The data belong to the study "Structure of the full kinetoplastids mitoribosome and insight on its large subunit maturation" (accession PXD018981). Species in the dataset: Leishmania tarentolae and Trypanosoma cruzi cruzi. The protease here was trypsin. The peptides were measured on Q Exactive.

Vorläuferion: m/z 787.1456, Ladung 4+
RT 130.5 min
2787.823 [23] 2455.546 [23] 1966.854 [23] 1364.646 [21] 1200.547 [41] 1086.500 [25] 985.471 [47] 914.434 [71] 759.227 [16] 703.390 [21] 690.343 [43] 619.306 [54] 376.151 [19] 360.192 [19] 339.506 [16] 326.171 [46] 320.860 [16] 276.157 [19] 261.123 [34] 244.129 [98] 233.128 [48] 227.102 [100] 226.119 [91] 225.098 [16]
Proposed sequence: KDPYVSFLSHVALPEVYNTASHAGAGASEK
Estimated confidence: strong, 90%
Close rivals: none close
Modifications: none
Elemental formula: C141H213N37O45
Monoisotopic mass: 3144.5516 Da
Error: +0.5 ppm
Backbone bonds with an ion: 8 of 29
Order not shown by the fragments: K1-D2, P3-S6, F7-Y17, S21-A23, G24-S28, E29-K30
Annotated peaks: {"227.102": "b2-NH3", "244.129": "b2", "226.119": "b2-H2O", "914.434": "y10", "619.306": "y7", "233.128": "PY-CO internal", "985.471": "y11", "326.171": "PEV internal", "690.343": "b6", "1200.547": "y13", "261.123": "PY internal", "1086.500": "y12", "276.157": "y2", "376.151": "DPY internal", "360.192": "PYV internal", "225.098": "SH internal"}